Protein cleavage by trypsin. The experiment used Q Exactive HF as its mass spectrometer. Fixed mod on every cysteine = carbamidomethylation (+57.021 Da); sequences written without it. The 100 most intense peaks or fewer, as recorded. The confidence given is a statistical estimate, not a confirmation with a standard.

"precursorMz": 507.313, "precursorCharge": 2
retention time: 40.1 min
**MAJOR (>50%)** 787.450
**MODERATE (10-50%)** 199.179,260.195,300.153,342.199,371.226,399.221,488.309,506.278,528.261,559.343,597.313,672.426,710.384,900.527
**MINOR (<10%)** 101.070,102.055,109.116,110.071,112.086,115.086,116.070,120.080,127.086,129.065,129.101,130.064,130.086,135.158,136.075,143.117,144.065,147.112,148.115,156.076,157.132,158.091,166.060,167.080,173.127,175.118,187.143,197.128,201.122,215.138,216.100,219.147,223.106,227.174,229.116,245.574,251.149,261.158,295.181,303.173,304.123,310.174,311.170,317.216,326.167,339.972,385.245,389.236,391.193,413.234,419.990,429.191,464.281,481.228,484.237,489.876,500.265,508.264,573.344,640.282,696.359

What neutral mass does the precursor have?
1012.611 Da, where the mass equals 2 times (m/z − 1.00728).

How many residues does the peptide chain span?
The peptide has 9 residues.

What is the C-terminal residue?
That is lysine (K).

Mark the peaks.
Imm-E (102.055), y1-H2O (129.101), y1-NH3 (130.086), y1 (147.112), y1 M+1 (148.115), a2 (199.179), int LD-CO (201.122), b2 (227.174), int LD (229.116), y2 (260.195), int DLA (300.153), b3 (342.199), y3-H2O (371.226), y3 (389.236), int DLAV (399.221), int LDLA (413.234), y4 (488.309), y5 (559.343), y6 (672.426), y7 (787.450), y8 (900.527)

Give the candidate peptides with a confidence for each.
1. LLDLAVELK (0.99)